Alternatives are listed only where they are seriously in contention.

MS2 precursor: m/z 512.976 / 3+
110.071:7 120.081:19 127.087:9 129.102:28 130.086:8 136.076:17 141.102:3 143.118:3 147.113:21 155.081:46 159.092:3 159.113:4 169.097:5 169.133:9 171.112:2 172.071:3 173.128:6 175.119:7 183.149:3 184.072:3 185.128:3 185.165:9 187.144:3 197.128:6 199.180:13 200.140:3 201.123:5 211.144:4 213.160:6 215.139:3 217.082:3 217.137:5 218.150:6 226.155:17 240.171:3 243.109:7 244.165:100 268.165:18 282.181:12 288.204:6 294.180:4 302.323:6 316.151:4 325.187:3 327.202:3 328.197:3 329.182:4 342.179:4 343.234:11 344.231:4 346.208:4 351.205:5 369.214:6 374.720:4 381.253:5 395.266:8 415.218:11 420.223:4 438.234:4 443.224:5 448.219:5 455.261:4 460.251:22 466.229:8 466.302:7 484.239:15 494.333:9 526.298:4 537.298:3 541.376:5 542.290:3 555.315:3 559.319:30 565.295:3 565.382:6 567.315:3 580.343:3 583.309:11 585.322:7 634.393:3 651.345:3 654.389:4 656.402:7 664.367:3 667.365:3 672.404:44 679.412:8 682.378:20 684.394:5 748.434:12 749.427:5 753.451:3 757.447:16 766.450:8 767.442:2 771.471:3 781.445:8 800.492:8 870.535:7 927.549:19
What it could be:
1) VPALLANSVIVNQAK (confidence 0.99)
Molecular formula: C69H121N19O20 | Intensity explained: 35% | Bond coverage: 12 of 14 | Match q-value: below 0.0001 | Measured neutral mass: 1535.906 Da
Fragment annotation: 129.102 [y1-H2O] | 130.086 [y1-NH3] | 147.113 [y1] | 169.133 [a2] | 197.128 [b2] | 200.140 [y2-H2O] | 201.123 [y2-NH3] | 218.150 [y2] | 240.171 [a3] | 268.165 [b3] | 282.181 [PAL internal] | 327.202 [IVN internal] | 328.197 [y3-H2O] | 329.182 [y3-NH3] | 342.179 [VNQ internal] | 346.208 [y3] | 381.253 [b4] | 395.266 [PALL internal] | 443.224 [y4-NH3] | 455.261 [IVNQ internal] | 460.251 [y4] | 466.302 [PALLA internal] | 494.333 [b5] | 542.290 [y5-NH3] | 559.319 [y5] | 580.343 [PALLAN internal] | 672.404 [y6] | 679.412 [b7] | 748.434 [b8-H2O] | 766.450 [b8] | 771.471 [y7]

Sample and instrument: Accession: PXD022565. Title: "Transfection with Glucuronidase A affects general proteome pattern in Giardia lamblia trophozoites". The sample is from Giardia duodenalis assemblage B. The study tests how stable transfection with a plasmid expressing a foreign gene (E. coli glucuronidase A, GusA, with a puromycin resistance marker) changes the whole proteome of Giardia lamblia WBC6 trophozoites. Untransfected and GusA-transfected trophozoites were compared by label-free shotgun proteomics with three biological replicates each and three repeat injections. Experimental condition: strain: WBC6; material: trophozoites; genotype: wild type (untransfected); medium: modified TYI-S-33. Proteolytic enzyme: trypsin. Spectra were recorded on Q Exactive HF using HCD fragmentation.